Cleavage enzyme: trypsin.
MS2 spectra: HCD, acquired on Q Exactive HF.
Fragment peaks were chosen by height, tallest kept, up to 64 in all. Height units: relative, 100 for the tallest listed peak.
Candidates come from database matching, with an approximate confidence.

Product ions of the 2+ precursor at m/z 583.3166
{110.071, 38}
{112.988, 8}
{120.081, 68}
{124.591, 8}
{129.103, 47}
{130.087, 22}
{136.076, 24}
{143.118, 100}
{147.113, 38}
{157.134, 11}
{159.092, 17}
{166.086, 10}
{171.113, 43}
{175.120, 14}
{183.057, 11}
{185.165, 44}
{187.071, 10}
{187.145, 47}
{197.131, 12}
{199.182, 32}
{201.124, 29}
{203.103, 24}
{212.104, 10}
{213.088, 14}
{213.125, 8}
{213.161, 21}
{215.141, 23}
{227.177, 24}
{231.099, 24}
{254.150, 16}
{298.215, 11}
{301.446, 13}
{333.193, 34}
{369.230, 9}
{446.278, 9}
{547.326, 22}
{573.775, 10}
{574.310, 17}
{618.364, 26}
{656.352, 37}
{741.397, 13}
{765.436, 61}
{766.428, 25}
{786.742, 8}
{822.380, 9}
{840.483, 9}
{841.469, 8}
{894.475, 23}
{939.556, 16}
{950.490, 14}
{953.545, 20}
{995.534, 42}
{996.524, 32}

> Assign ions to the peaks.
147.113 y1, 333.193 y2, 446.278 y3, 547.326 y4, 618.364 y5, 765.436 y6, 894.475 y7, 171.113 b2, 129.103 y1-H2O, 130.087 y1-NH3, 254.150 b3-H2O, 143.118 a2, 574.310 parent-H2O^2, 187.145 int LT-CO, 197.131 int LT-H2O, 203.103 int TE-CO, 213.088 int TE-H2O, 215.141 int LT, 231.099 int TE, 120.081 imm F, 159.092 imm W

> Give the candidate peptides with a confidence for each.
GLTEFATLWK, near certain

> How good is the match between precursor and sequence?
Taking 583.3162 as the calculated m/z, the error equals +0.6 ppm.

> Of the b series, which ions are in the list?
b2.

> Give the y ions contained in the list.
y1, y2, y3, y4, y5, y6 and y7.